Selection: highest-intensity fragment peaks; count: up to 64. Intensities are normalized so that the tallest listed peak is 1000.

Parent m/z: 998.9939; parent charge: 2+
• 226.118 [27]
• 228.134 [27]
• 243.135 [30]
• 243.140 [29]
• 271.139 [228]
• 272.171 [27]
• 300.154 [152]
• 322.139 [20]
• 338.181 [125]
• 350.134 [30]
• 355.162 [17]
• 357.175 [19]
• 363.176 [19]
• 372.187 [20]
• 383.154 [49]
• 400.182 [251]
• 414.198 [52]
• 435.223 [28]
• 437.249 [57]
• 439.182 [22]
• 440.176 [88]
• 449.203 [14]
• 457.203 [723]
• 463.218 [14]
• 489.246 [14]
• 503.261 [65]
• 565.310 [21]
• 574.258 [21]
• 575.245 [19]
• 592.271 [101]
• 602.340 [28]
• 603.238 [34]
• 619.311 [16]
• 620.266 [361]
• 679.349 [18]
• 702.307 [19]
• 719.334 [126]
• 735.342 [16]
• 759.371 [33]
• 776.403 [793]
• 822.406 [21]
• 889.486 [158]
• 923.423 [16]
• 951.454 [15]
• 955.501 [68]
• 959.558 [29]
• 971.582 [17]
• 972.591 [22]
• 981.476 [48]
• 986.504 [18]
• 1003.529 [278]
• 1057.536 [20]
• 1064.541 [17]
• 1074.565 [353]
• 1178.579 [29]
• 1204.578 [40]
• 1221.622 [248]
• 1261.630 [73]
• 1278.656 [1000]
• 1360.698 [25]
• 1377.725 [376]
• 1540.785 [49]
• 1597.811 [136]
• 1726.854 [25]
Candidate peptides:
  [Carbamyl]-NLEGYVGFANLPNQVYR (very strong, 99%)
Calculated mass: 1995.9803 Da
Bond coverage: 13 of 16
Marked peaks:
| m/z | ion |
|---|---|
| 338.181 | y(2) |
| 437.249 | y(3) |
| 565.310 | y(4) |
| 679.349 | y(5) |
| 776.403 | y(6) |
| 889.486 | y(7) |
| 1003.529 | y(8) |
| 1074.565 | y(9) |
| 1278.656 | y(11) |
| 1377.725 | y(12) |
| 1540.785 | y(13) |
| 1597.811 | y(14) |
| 1726.854 | y(15) |
| 271.139 | b(2) |
| 400.182 | b(3) |
| 457.203 | b(4) |
| 620.266 | b(5) |
| 719.334 | b(6) |
| 923.423 | b(8) |
| 759.371 | y(6)-NH3 |
| 986.504 | y(8)-NH3 |
| 1057.536 | y(9)-NH3 |
| 1261.630 | y(11)-NH3 |
| 1360.698 | y(12)-NH3 |
| 383.154 | b(3)-NH3 |
| 440.176 | b(4)-NH3 |
| 603.238 | b(5)-NH3 |
| 702.307 | b(6)-NH3 |
| 372.187 | a(3) |
| 592.271 | a(5) |
| 228.134 | int NL |
| 243.135 | int LE |
| 300.154 | int LEG |
| 350.134 | int EGY |
| 449.203 | int EGYV |
| 463.218 | int LEGY |

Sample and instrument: Origin (species): Homo sapiens. The sample: strain: BT-474; material: cultured breast cancer cells; extract: full proteome, hydrophilic strong anion exchange fractionation; fraction: 10. Digestion enzyme: trypsin. Frag. method: HCD.